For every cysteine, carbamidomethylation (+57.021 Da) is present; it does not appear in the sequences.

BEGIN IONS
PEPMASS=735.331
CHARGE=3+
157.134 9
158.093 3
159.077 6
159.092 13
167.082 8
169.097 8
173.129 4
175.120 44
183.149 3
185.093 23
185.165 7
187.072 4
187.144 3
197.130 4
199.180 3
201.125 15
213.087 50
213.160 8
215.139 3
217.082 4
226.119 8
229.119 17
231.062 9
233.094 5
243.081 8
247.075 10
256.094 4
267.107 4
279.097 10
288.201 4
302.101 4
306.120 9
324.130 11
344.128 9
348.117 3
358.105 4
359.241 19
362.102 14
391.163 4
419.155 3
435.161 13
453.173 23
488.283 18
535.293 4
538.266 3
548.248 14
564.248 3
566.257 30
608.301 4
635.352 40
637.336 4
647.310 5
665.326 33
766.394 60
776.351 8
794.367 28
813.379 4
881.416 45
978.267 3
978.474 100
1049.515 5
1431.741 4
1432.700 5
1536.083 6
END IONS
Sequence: EGHEIVEMDDAPDMFEALR
Match confidence: probable, 90%
Other contenders: -
Formula: C93H142N24O34S2
Bond coverage: 15 of 18
Order taken from the database: E1-G2, M8-D10
Labelled peaks:
* 158.093 = y1-17
* 159.077 = a2
* 169.097 = internal-AP
* 175.120 = y1
* 185.093 = internal-PD-28
* 185.165 = internal-IV-28
* 187.072 = b2
* 201.125 = internal-VE-28
* 213.087 = internal-PD
* 213.160 = internal-IV
* 229.119 = internal-VE
* 231.062 = internal-DD
* 247.075 = internal-MD
* 267.107 = internal-HE
* 288.201 = y2
* 302.101 = internal-DDA
* 306.120 = b3-18
* 324.130 = b3
* 344.128 = internal-PDM
* 359.241 = y3
* 362.102 = internal-MDD
* 435.161 = b4-18
* 453.173 = b4
* 488.283 = y4
* 538.266 = a5
* 548.248 = b5-18
* 566.257 = b5
* 635.352 = y5
* 647.310 = b6-18
* 665.326 = b6
* 766.394 = y6
* 776.351 = b7-18
* 794.367 = b7
* 881.416 = y7
* 978.474 = y8
* 1049.515 = y9

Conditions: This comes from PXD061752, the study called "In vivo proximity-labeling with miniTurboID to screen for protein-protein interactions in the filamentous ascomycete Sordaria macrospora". The sample material stems from Sordaria macrospora. Recorded for this sample: material: mycelium, biotin affinity-enriched proteins; medium: Biomalt maize medium. Peptides were generated by digestion with trypsin. Acquired on Q Exactive HF. Fragments with a clear isotope pattern were recalculated as singly charged ions.